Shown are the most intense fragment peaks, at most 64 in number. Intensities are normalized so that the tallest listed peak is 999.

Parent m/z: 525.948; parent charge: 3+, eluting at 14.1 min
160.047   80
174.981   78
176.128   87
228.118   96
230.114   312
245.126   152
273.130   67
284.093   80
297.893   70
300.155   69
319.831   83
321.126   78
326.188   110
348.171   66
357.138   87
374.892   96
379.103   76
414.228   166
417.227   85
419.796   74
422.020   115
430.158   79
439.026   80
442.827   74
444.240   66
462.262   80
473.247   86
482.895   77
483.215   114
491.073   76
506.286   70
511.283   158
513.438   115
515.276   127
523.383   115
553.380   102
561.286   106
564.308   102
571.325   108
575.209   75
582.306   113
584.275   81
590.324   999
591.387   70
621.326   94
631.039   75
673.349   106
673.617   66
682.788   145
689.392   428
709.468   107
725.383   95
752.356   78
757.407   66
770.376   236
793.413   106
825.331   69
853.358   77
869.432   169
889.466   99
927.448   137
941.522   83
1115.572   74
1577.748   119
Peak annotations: y6 590.32, y7 689.39, b2 230.11, b8-18 770.38, b9-18 869.43, b4 414.23, y2-17 245.13, b5 515.28, y4 462.26
Proposed peptide: TQLATGESVVGAVTSR
Chance of being right: 0.90
Modified residues: none
Theoretical neutral mass: 1574.8264 Da
Matched intensity: 35%
Protein: Phosphate transport system permease protein PstA (pstA1, Q9HML7)
Protein positions: 7-22
Neutral mass: 1574.822 Da

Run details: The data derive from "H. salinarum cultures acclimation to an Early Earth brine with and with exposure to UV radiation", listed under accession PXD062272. The biological source of the sample is Halobacterium salinarum NRC-1. The study tests whether acclimation of Halobacterium salinarum to Early Earth and Mars analogue brines changes cell envelope composition and affects how well envelope proteins survive UV irradiation in brine. Cell envelope extracts from control and brine-acclimated cultures were incubated in a chaotropic brine (E2), with or without UV exposure, and their proteins were profiled by LC-MS/MS. The sample: strain: NRC-1; material: cell envelope extract; extract: cell envelope proteins, tryptic digest. Protease used: trypsin. Instrument | maXis.